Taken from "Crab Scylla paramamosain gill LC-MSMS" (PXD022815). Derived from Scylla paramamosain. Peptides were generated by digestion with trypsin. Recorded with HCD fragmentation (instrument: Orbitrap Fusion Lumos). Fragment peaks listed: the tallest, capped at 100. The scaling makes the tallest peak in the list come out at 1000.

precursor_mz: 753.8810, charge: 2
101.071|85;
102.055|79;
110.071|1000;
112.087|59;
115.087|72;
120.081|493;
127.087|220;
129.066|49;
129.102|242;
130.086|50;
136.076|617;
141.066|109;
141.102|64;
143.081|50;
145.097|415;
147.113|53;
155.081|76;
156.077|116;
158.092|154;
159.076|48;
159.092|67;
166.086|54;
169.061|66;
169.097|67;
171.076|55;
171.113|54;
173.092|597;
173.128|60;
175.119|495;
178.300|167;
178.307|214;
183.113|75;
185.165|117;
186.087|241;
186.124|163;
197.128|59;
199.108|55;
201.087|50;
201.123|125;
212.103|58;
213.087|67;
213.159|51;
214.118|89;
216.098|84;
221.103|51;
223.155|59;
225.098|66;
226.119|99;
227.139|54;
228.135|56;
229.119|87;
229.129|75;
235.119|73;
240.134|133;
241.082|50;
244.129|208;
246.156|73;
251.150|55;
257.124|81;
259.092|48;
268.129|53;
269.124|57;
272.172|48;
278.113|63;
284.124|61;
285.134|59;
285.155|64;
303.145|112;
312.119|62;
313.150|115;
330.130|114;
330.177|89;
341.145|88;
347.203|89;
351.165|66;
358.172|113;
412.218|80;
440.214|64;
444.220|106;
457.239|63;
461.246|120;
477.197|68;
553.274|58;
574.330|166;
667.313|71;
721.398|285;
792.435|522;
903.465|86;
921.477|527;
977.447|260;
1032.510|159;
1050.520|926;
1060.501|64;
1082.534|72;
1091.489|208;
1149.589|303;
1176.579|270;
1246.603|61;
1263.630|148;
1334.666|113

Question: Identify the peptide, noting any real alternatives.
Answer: TAANVEEAFINTAR
Confidence: firm

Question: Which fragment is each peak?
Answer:
E immonium 102.055
R-NH3 immonium 112.087
internal AA-CO 115.087
F immonium 120.081
internal AA 143.081
a2 145.097
b2-H2O 155.081
y1-NH3 158.092
b2 173.092
y1 175.119
internal AN 186.087
internal NV-CO 186.124
internal EA 201.087
internal VE-CO 201.123
internal NV 214.118
internal NT 216.098
b3-H2O 226.119
internal IN 228.135
internal VE 229.119
y2-NH3 229.129
internal EE-H2O 241.082
b3 244.129
y2 246.156
internal AAN 257.124
internal EE 259.092
internal ANV 285.155
internal EEA-H2O 312.119
internal EEA 330.130
y3-NH3 330.177
b4-NH3 341.145
y3 347.203
b4 358.172
b5-NH3 440.214
y4-NH3 444.220
b5 457.239
y4 461.246
internal EEAF 477.197
y5 574.330
y6 721.398
y7 792.435
y8-H2O 903.465
y8 921.477
y9-H2O 1032.510
y9 1050.520
y10 1149.589
y11-NH3 1246.603
y11 1263.630
y12 1334.666

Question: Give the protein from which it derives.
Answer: Ras-related protein Rab-2 (O3P69_001958, A0AAW0V0H0), residues 153 to 166.

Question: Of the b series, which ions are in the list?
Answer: b2, b3, b4 and b5.